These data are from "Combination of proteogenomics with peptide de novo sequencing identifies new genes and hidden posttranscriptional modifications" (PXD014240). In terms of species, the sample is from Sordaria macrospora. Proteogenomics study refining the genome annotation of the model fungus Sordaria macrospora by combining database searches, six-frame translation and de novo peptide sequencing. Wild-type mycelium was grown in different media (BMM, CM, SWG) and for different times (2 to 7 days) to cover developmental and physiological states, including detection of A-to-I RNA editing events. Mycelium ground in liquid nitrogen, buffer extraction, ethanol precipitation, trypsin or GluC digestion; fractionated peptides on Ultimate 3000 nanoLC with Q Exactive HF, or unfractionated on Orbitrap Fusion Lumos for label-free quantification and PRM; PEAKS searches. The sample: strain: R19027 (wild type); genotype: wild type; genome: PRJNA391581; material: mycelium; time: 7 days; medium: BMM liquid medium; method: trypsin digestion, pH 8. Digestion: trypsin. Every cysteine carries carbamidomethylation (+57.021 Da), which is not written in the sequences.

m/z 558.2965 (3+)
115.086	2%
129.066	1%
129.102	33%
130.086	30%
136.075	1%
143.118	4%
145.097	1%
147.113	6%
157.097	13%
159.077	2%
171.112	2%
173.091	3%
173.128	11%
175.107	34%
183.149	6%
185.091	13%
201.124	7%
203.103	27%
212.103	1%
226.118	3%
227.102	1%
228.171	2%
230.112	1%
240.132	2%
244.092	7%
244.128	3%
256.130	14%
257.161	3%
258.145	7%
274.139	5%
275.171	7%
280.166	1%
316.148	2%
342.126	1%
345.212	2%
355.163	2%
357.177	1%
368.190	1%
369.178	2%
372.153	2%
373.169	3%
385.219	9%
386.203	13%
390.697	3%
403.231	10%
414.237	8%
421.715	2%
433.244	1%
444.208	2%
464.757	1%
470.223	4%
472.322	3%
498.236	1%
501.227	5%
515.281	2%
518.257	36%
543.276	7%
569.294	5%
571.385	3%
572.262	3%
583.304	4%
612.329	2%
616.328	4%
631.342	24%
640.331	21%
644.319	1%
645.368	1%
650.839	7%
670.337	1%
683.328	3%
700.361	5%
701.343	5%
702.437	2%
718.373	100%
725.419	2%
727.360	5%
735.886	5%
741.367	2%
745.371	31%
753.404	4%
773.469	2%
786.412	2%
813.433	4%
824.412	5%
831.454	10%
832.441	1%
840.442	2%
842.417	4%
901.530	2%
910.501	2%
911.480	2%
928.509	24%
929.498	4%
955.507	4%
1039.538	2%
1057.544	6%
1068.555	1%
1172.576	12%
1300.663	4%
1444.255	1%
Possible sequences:
1. TTAVKDEPLSLDQQK: 0.99
PTMs: none
Precursor mass error: -0.2 ppm
Explained intensity: 82%
Backbone bonds with an ion: 14 of 14
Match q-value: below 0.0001
From protein: Uncharacterized protein (SMACR_04622, A0A8S9A5V8)
Protein positions: 439-453
Protein's organism: Sordaria macrospora
Order not shown by the fragments: none
Identified fragments:
147.113  y1
275.171  y2
403.231  y3
518.257  y4
631.342  y5
718.373  y6
831.454  y7
928.509  y8
464.757  y8++
1057.544  y9
1172.576  y10
1300.663  y11
650.839  y11++
700.361  y12++
735.886  y13++
786.412  y14++
203.103  b2
274.139  b3
616.328  b6
745.371  b7
842.417  b8
421.715  b8++
955.507  b9
129.102  y1-H2O
130.086  y1-NH3
257.161  y2-H2O
258.145  y2-NH3
385.219  y3-H2O
386.203  y3-NH3
501.227  y4-NH3
701.343  y6-NH3
813.433  y7-H2O
910.501  y8-H2O
911.480  y8-NH3
1039.538  y9-H2O
185.091  b2-H2O
256.130  b3-H2O
727.360  b7-H2O
824.412  b8-H2O
175.107  a2
143.118  internal AV-CO
145.097  internal TA-CO
171.112  internal AV
173.091  internal TA
173.128  internal LS-CO
201.124  internal LS
227.102  internal EP
228.171  internal VK
244.092  internal DQ
244.128  internal KD
316.148  internal SLD
342.126  internal DEP
355.163  internal KDE-H2O
357.177  internal LDQ
372.153  internal DQQ
373.169  internal KDE
414.237  internal AVKD
444.208  internal SLDQ
470.223  internal KDEP